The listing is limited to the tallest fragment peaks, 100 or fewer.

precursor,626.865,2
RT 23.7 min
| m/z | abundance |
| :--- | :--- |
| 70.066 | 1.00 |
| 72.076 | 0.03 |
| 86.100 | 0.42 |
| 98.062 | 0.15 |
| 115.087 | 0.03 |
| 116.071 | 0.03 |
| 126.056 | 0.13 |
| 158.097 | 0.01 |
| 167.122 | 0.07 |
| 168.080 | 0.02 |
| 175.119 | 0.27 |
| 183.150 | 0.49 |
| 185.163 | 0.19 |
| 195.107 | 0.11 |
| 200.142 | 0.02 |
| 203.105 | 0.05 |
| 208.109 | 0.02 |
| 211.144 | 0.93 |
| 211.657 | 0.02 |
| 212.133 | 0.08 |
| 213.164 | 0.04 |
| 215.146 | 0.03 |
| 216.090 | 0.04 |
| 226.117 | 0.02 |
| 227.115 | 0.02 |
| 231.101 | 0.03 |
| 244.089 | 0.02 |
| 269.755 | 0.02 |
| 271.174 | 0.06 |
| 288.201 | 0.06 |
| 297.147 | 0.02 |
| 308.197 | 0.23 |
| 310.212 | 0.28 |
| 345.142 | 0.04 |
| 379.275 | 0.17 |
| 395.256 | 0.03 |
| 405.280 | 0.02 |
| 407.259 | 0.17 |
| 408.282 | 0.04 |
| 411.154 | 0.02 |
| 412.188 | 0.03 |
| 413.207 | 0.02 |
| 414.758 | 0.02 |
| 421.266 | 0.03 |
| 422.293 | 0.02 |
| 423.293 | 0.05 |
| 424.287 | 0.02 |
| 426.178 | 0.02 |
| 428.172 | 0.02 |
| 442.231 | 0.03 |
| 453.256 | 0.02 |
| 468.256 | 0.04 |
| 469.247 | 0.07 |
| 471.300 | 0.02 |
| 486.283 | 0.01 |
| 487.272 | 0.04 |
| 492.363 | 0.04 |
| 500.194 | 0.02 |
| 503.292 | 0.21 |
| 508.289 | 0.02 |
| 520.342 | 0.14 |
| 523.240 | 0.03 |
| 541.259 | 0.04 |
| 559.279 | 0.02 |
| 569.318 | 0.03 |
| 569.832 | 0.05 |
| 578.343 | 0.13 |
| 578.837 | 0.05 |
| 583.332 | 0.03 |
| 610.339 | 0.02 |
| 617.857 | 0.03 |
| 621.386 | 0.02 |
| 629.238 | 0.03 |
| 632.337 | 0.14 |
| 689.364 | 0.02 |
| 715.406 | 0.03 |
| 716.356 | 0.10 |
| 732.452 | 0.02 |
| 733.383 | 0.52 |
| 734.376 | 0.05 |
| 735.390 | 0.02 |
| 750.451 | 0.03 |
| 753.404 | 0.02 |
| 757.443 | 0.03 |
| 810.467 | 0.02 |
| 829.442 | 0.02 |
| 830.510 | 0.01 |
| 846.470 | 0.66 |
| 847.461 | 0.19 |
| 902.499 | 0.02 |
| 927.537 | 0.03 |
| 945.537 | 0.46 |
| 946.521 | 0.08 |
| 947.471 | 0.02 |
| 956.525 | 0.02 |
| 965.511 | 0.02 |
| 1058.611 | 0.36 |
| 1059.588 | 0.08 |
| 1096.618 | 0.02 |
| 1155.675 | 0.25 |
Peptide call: PPLVITESQIR - near certain
Modified residues: none; Monoisotopic mass: 1251.7187 Da; Bonds covered: 9 of 10; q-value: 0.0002; Protein match: Ornithine aminotransferase, mitochondrial (410582, A0A7M7IW91); Taxon: Apis mellifera; Measured neutral mass: 1251.715 Da; Cleavage: one end was not made by the enzyme
What each peak is:
immonium P: 70.07
y1-NH3: 158.10
a2: 167.12
y1: 175.12
int PL-CO: 183.15
b2: 195.11
int TE-CO: 203.11
int PL: 211.14
int TE: 231.10
y2-NH3: 271.17
y2: 288.20
b3: 308.20
int PLV: 310.21
int ESQ: 345.14
a4: 379.28
b4: 407.26
int PLVI: 423.29
y4: 503.29
b5: 520.34
y10-H2O 2+: 569.32
y10-NH3 2+: 569.83
y10 2+: 578.34
y10 2+ isotope: 578.84
p-H2O 2+: 617.86
b6: 621.39
y5: 632.34
y6-NH3: 716.36
y6: 733.38
y6 isotope: 734.38
y6 2nd isotope: 735.39
b7: 750.45
y7-NH3: 829.44
y7: 846.47
y7 isotope: 847.46
y8-H2O: 927.54
y8: 945.54
b9: 965.51
y9: 1058.61
y10: 1155.68

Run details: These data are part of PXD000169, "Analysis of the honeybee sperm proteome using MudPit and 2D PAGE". The sample was obtained from Apis mellifera. Recorded for this sample: material: sperm; time: adult male, 2-3 weeks after emergence; method: MudPIT, strong cation exchange then C18, Agilent QTOF. Peptides were produced with trypsin as the protease.